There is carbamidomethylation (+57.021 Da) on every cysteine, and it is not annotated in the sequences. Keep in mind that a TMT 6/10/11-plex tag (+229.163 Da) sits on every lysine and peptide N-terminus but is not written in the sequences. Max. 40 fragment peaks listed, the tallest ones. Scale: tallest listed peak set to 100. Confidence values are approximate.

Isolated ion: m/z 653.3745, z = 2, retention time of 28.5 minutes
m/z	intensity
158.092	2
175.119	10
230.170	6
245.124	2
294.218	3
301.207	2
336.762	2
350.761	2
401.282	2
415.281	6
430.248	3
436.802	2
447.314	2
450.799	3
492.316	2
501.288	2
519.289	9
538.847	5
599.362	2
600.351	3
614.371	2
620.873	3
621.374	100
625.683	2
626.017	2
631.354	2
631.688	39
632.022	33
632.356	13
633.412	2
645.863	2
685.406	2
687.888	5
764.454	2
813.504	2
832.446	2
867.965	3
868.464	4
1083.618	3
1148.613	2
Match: AEAIAM[Oxidation]VTVR
Certainty: 0.90
Modified residues: oxidation on M6; Explained intensity: 45%; Bonds covered: 7 of 9; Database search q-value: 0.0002; Protein match: Formate dehydrogenase-N subunit alpha (fdnG, A0ABX6NIA5); Residues: 938-947; Neutral mass: 1304.734 Da; Order not fixed by the main ion series: V7-V9
Annotation:
mz,ion
158.092,y1-NH3
175.119,y1
230.170,cleaved tag
301.207,b1
430.248,b2
501.288,b3
614.371,b4
621.374,parent-CH4SO++
685.406,b5
832.446,b6

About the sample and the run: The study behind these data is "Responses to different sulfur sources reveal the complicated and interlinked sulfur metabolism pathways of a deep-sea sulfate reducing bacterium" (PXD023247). Taxon: Oceanidesulfovibrio marinus. Peptides were produced with trypsin as the protease. Acquisition details: instrument Q Exactive Plus, fragmentation HCD.